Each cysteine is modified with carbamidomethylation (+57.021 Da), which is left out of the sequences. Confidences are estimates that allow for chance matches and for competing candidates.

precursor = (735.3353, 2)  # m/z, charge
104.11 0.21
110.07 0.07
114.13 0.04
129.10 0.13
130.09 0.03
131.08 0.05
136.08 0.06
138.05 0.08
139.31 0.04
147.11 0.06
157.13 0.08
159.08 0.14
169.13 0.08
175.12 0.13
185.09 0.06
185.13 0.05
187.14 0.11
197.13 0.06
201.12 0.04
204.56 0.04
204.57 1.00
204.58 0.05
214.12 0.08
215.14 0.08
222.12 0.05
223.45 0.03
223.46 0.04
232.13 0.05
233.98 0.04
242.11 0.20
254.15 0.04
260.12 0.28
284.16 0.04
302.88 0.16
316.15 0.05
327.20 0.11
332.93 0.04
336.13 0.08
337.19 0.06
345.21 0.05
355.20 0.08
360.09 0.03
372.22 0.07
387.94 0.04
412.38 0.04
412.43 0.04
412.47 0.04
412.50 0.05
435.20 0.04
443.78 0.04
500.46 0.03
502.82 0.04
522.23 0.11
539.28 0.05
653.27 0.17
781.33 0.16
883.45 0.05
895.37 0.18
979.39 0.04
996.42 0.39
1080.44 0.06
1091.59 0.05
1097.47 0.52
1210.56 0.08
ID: no peptide assigned
Measured neutral mass: 1468.656 Da

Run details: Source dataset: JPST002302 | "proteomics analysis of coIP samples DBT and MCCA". Sample source (organism): Mus musculus. Sample conditions: treatment: anti-MCCA antibody pull-down. The digesting enzyme was trypsin. Acquisition details: instrument Q Exactive, fragmentation HCD.